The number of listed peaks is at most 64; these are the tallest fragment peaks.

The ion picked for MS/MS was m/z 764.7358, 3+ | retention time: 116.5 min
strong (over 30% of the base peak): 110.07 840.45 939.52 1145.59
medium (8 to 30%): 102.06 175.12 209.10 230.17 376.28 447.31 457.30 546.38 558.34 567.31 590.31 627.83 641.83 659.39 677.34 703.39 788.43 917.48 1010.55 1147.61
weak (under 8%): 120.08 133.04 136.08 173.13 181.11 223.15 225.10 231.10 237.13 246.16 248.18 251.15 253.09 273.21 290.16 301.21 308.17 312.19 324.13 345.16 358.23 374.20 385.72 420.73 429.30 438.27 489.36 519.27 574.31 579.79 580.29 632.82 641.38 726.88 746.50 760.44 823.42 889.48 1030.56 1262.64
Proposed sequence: [TMT6plex]-AGVTTEEIDHAVHLAC[Carbamidomethyl]IAR, confident, 99%
Modified residues: a TMT 6/10/11-plex tag on the N-terminus and carbamidomethylation on C16; Formula: C95[13C]4H163N28[15N]O31S; Monoisotopic mass: 2291.1895 Da; Cleavages seen: 17 of 18; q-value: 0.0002; Species: Mus musculus; Precursor neutral mass: 2291.186 Da; Order taken from the database: C16-I17
Peak identities: y(1)+ at 175.12, y(2)+ at 246.16, y(4)+ at 519.27, y(5)+ at 590.31, y(6)+ at 703.39, y(7)+ at 840.45, y(7)++ at 420.73, y(8)+ at 939.52, y(9)+ at 1010.55, y(10)+ at 1147.61, y(10)++ at 574.31, y(11)+ at 1262.64, b(1)+ at 301.21, b(2)+ at 358.23, b(3)+ at 457.30, b(4)+ at 558.34, b(5)+ at 659.39, b(6)+ at 788.43, b(7)+ at 917.48, b(8)+ at 1030.56, b(9)+ at 1145.59, b(10)++ at 641.83, b(11)++ at 677.34, b(12)++ at 726.88, y(7)-NH3+ at 823.42, b(5)-H2O+ at 641.38, b(10)-H2O++ at 632.82, a(1)+ at 273.21, a(3)+ at 429.30, a(6)+ at 760.44, a(7)+ at 889.48, int. HA-CO at 181.11, int. HA at 209.10, int. HL-CO at 223.15, int. DH-CO at 225.10, int. TE at 231.10, int. VH at 237.13, int. HL at 251.15, int. DH at 253.09, int. HAV at 308.17, int. DHA at 324.13, int. LAC[Carbamidomethyl] at 345.16, immonium E at 102.06, immonium H at 110.07, immonium C(cam) at 133.04, tag ion at 230.17

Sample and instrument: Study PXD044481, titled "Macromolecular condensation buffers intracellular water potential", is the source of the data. The origin of the sample is Mus musculus. The sample: material: primary lung fibroblasts; tmt channels: control, hypoosmotic, hyperosmotic, low temperature, high temperature (duplicates) mixed in one run. The enzyme used for digestion was trypsin. Data were collected with HCD fragmentation on Q Exactive.